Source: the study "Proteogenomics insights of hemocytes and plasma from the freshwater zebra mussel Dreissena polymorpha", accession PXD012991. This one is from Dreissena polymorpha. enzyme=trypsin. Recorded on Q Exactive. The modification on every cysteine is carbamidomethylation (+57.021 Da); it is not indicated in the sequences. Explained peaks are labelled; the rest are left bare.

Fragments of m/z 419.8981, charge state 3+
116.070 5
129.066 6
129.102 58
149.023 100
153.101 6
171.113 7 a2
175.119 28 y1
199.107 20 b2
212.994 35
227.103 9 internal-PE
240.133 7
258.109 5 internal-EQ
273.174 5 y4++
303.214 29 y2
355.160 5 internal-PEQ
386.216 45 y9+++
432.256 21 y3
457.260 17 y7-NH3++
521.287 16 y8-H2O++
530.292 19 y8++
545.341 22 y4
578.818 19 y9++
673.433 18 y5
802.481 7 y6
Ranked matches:
1) TPEQEKIEKR | almost certain
Mods: none; Formula: C53H92N16O19; Cleavages seen: 8 of 9; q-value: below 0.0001; Neutral mass: 1256.672 Da; Residues whose order the peaks leave open: E3-Q4